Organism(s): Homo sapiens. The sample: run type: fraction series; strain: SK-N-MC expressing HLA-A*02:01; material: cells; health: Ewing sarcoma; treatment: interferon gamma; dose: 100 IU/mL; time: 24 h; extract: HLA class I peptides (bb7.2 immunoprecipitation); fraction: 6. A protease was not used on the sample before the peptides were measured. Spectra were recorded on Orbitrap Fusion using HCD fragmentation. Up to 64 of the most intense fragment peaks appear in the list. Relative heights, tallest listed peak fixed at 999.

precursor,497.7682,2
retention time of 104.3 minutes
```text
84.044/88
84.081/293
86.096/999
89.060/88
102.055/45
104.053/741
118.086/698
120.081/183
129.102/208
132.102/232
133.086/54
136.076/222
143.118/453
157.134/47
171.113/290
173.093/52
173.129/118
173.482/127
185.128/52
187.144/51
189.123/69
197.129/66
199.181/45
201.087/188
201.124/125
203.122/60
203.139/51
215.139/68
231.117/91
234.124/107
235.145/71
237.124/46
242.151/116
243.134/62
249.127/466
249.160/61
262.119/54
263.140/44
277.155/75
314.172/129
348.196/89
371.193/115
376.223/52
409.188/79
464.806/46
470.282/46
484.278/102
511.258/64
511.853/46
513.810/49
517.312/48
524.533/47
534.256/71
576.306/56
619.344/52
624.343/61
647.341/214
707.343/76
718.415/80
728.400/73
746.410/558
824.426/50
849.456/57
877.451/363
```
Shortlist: {"GLAELYVMV": "highly likely, 90%", "LAGEIYVMV": "less likely, 5%"}
Another sequence also explains some of the peaks.
Mods: none | Chemical formula: C46H75N9O13S | Calculated mass: 993.5205 Da | Explained intensity: 73% | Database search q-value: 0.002 | Taxon: Homo sapiens | Measured neutral mass: 993.522 Da | Residues whose order the peaks leave open: G1-L2
Annotation under the best match: 118.086 y(1), 249.127 y(2), 348.196 y(3), 511.258 y(4), 624.343 y(5), 824.426 y(7), 171.113 b(2), 242.151 b(3), 371.193 b(4), 484.278 b(5), 647.341 b(6), 746.410 b(7), 877.451 b(8), 231.117 y(2)-H2O, 728.400 b(7)-H2O, 143.118 a(2), 619.344 a(6), 718.415 a(7), 849.456 a(8), 157.134 int. LA-CO, 173.093 int. AE-CO, 185.128 int. LA, 201.087 int. AE, 215.139 int. EL-CO, 235.145 int. YV-CO, 243.134 int. EL, 249.160 int. LY-CO, 263.140 int. YV, 277.155 int. LY, 314.172 int. LAE, 376.223 int. LYV, 84.044 imm E-H2O, 86.096 imm L/I, 102.055 imm E, 104.053 imm M, 136.076 imm Y